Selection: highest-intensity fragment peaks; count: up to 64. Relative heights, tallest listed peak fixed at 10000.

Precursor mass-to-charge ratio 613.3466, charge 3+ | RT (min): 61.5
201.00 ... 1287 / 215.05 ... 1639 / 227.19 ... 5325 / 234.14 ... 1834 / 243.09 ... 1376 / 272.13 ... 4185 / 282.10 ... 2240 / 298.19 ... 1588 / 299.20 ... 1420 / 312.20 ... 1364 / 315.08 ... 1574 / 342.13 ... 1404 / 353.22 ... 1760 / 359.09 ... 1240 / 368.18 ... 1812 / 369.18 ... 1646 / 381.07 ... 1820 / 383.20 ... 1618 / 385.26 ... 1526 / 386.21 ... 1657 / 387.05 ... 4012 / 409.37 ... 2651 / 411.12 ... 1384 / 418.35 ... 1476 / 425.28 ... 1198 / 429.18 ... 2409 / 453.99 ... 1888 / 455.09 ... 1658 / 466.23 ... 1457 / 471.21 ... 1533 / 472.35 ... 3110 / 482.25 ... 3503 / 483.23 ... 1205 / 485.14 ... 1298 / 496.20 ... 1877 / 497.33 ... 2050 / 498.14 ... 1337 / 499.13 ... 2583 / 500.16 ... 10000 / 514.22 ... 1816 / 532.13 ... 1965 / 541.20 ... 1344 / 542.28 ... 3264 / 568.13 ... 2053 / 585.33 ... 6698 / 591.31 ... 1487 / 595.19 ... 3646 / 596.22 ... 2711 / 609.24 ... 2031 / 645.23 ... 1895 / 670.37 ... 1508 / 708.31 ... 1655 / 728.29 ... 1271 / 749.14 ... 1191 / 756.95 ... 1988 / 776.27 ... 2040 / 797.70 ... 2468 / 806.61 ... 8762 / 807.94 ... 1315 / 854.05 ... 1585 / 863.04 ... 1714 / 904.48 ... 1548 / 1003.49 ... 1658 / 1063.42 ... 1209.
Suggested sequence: LIVDGHSIVQMLNALSK [0.99]
PTMs: none
Molecular formula: C81H140N22O24S
Monoisotopic mass: 1837.0132 Da
Share of listed intensity explained: 22%
Backbone bonds with an ion: 9 of 16
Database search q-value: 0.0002
Protein match: Putative uncharacterized protein YvcB (yvcB, O06966)
Protein positions: 457-473
Protein's organism: Bacillus subtilis
Assignments:
- b(2), 227.19
- y(2), 234.14
- a(3), 298.19
- b(8)++ or y(4), 418.35
- y(5), 532.13
- y(6), 645.23
- y(14)++, 756.95
- y(7), 776.27
- y(15)++, 806.61
- y(16)++, 863.04
- y(8), 904.48
- y(9), 1003.49

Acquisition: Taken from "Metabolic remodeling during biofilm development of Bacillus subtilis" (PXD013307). The material is from Bacillus subtilis subsp. subtilis NCIB 3610 = ATCC 6051 = DSM 10. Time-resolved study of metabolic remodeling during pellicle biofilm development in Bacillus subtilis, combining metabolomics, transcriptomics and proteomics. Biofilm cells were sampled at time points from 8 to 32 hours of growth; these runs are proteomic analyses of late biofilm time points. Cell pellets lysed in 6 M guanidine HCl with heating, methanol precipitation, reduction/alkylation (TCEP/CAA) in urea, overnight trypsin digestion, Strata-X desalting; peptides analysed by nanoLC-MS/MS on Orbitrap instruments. The protease used was trypsin. The experiment used HCD for fragmentation. Low-resolution MS/MS; allow 0.5 m/z on fragment masses.